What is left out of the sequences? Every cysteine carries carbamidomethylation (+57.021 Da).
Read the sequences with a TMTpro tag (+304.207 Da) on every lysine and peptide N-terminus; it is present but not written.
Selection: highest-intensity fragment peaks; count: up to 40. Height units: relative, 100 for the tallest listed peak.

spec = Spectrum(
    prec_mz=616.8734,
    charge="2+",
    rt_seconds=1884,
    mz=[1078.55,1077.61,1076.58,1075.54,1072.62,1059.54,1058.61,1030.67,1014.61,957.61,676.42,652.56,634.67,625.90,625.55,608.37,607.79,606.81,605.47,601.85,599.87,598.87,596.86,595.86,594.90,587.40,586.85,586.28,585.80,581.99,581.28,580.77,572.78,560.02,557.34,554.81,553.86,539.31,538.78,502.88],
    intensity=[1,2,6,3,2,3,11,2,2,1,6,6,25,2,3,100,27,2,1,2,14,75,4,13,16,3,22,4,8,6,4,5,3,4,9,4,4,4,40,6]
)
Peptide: SQRPLATR
Conf.: 90%
Formula: C46[13C]7H94N16[15N]2O15
Intensity explained: 14%
Cleavages seen: 3 of 7
Species: Streptomyces formicae
Peak assignments:
y5 557.34
b3 676.42
b6 957.61
b7 1058.61
y5-H2O 539.31
prec-H2O(2+) 607.79
b7+i 1059.54

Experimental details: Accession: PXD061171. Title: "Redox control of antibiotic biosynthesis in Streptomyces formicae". The biological source of the sample is Streptomyces formicae. Recorded for this sample: material: whole-cell biomass; medium: SFM agar; time: 5 days growth. The proteins had been digested by trypsin. MS instrument: Orbitrap Eclipse | fragmentation: CID. MS2 resolution: low (0.5 m/z tolerance).